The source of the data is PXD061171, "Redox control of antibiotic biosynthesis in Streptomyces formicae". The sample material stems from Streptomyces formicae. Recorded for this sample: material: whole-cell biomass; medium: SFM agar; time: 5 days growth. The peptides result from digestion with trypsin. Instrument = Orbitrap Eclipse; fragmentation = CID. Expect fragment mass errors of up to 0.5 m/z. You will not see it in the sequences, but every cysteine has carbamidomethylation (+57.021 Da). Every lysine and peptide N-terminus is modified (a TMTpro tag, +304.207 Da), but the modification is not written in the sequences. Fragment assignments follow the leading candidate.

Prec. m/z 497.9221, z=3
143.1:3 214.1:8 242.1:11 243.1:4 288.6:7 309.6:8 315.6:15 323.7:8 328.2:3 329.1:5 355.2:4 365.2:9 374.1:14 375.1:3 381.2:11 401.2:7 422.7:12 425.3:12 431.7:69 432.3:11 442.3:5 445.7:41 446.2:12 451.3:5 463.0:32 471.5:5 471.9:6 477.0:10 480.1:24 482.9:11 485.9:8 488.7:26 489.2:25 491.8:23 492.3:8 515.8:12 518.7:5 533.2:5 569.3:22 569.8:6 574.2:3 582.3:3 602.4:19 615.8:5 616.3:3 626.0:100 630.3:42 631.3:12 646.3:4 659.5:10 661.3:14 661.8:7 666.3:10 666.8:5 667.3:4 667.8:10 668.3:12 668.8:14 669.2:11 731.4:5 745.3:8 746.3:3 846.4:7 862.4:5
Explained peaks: {"y4": 446.2, "y5": 533.2, "y6": 630.3, "y6 2+": 315.6, "y7": 745.3, "y8": 846.4, "b1": 442.3, "b3": 646.3, "b3 2+": 323.7, "b5": 862.4, "b5 2+": 431.7, "b10 2+": 659.5, "b5-H2O 2+": 422.7, "y6 13C": 631.3, "y7 13C": 746.3}
Candidate: HGFTDPSAAER
Reliability: very high, 99%
Other possibilities: none
Molecular formula: C58[13C]7H99N17[15N]2O21 | Calculated monoisotopic mass: 1490.7438 Da | Intensity explained: 26% | Bond coverage: 7 of 10 | From protein: Bifunctional glutamine synthetase adenylyltransferase/adenylyl-removing enzyme (glnE, A0A291Q631) | Residues: 35-45 | Species: Streptomyces formicae | Residues the ladder does not order: G2-F3, A8-E10